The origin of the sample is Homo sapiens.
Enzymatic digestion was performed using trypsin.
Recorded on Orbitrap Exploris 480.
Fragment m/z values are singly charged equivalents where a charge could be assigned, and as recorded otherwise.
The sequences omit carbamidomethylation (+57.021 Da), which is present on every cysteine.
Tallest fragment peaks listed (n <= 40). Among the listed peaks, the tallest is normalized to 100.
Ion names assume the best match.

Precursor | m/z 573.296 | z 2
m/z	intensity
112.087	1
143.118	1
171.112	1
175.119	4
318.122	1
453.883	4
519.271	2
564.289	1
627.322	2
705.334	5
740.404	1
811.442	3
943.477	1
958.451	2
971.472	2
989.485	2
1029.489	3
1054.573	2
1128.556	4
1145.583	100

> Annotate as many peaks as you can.
112.087 (Imm-R-NH3), 143.118 (a2), 171.112 (b2), 175.119 (y1), 318.122 (y2-NH3), 519.271 (y4), 564.289 (prec-H2O^2+), 627.322 (b6), 705.334 (y6), 740.404 (b7), 811.442 (b8), 943.477 (a9), 958.451 (y8-NH3), 971.472 (b9), 1029.489 (y9-NH3), 1145.583 (prec)

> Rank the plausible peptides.
VANRGEIACR (99%)

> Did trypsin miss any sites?
The count is 1, after R4.

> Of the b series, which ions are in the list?
b2, b6, b7, b8 and b9.